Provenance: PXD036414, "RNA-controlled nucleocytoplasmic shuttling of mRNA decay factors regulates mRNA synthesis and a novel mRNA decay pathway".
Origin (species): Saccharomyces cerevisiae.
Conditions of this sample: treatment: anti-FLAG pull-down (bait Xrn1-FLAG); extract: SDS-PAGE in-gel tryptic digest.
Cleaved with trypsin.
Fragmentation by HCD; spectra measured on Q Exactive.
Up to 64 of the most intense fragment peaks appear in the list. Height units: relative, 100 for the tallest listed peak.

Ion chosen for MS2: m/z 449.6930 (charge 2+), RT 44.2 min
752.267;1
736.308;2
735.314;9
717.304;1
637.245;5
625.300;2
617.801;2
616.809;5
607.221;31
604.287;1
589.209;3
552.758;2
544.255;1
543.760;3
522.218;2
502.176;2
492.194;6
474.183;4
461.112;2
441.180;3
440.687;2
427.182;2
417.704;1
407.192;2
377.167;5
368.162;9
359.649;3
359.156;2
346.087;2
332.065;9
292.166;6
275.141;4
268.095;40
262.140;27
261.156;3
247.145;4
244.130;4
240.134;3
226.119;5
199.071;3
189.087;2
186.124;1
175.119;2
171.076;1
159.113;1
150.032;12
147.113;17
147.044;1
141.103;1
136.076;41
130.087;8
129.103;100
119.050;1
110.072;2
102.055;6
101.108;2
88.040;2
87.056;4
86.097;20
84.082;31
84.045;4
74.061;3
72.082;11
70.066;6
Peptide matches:
#1 SEEYQDK (75%)
#2 anything else (25%)
Annotation: 129.103 = y1-H2O+ | 136.076 = immonium Y | 84.082 = immonium K-NH3 | 262.140 = y2+ | 147.113 = y1+ | 130.087 = y1-NH3+ | 102.055 = immonium E | 637.245 = b5+ | 244.130 = y2-H2O+ | 84.045 = immonium E-H2O | 441.180 = p-NH3++ | 199.071 = b2-H2O+ | 189.087 = a2+ | 440.687 = p-H2O++ | 101.108 = immonium K | 88.040 = immonium D | 752.267 = b6+